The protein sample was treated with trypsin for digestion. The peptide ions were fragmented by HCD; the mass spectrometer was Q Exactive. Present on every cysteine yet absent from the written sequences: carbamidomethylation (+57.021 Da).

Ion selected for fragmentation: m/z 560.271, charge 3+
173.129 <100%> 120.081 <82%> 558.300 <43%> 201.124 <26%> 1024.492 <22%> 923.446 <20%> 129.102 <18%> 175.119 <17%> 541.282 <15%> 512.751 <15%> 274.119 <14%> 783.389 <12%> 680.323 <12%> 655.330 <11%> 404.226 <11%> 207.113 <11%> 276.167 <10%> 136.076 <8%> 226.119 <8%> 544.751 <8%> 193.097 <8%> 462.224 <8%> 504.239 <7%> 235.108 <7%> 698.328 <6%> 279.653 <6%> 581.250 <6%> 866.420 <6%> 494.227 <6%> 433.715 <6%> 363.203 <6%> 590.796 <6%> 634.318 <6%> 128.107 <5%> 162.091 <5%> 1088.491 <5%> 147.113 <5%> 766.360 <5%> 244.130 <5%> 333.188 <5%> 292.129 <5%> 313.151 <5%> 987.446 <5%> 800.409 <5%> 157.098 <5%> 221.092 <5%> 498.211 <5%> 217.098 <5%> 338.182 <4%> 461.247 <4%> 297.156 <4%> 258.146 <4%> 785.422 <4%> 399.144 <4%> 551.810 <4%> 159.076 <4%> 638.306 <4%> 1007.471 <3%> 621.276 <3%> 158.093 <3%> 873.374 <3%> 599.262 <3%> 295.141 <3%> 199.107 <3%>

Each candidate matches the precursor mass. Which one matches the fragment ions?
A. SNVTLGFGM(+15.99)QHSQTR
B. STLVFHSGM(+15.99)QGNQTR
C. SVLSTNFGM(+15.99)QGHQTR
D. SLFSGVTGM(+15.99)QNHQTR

Answer: D
Matched b and y ions: 4 for A, 3 for B, 4 for C and 11 for D.

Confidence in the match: 99%
Identified fragments:
y(1): 175.119
y(2): 276.167
y(3): 404.226
y(4): 541.282
y(5): 655.330
y(6): 783.389
y(8): 987.446
y(8)²⁺: 494.227
y(9): 1088.491
y(9)²⁺: 544.751
b(2): 201.124
y(1)-NH3: 158.093
y(5)-NH3: 638.306
y(6)-NH3: 766.360
y(7)-CH4SO: 866.420
y(8)-CH4SO: 923.446
y(8)-CH4SO²⁺: 462.224
y(9)-CH4SO: 1024.492
y(9)-CH4SO²⁺: 512.751
a(2): 173.129
int GV-CO: 129.102
int GV: 157.098
int TG: 159.076
int FS-CO: 207.113
int FS-H2O: 217.098
int SGV-H2O: 226.119
int FS: 235.108
int SGV: 244.130
int GVT: 258.146
int FSG-H2O: 274.119
int FSG: 292.129
imm F: 120.081
Likely also present: NM(+15.99)HVTVPTNIPQASR/3 at m/z 560.96, with y(3) 333.188, b(3) 399.144, y(4) 461.247, b(4) 498.211, y(5) 558.300, b(5) 599.262, b(6) 698.328